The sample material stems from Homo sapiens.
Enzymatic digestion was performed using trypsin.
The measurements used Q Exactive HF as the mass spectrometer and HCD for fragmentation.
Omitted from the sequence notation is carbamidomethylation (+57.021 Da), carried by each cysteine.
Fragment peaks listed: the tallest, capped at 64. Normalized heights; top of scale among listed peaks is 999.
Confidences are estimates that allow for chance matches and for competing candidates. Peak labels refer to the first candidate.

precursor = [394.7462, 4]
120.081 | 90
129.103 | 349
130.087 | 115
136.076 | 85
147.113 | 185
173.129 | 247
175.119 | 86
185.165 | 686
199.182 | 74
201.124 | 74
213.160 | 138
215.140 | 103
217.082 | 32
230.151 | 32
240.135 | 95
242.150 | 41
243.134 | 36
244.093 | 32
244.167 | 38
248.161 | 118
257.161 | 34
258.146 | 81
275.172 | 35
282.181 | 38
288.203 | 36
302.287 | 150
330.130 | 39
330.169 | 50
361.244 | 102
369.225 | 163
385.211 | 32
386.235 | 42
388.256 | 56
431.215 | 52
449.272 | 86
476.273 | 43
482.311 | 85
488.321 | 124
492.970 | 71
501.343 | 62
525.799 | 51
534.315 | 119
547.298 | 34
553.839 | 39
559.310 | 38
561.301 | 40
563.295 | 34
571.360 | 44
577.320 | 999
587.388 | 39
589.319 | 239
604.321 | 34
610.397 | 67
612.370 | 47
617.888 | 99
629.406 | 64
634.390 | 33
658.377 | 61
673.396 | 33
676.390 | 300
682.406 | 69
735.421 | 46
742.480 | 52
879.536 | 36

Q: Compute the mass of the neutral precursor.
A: 1574.956 Da, i.e. (m/z − 1.00728) × 4.

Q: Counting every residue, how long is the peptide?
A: Number of residues: 13.

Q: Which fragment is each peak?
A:
m/z 185.17: a2
m/z 129.10: y1-H2O
m/z 147.11: y1
m/z 213.16: b2
m/z 130.09: y1-NH3
m/z 617.89: y10^2
m/z 258.15: y2-NH3
m/z 492.97: y12^3
m/z 682.41: y11^2
m/z 629.41: y5
m/z 501.34: y4
m/z 388.26: y3
m/z 742.48: y6
m/z 612.37: y5-NH3
m/z 553.84: y9^2
m/z 879.54: y7
m/z 275.17: y2
m/z 257.16: y2-H2O
m/z 673.40: y11-H2O^2

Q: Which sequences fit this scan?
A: VIEKVQHIQLLQK
Match probability: 0.99
Runners-up: none found
Probably co-isolated: LVTDLTK/2 at m/z 395.24, with y2 248.16, y3 361.24, y4 476.27, y5 577.32, y6 676.39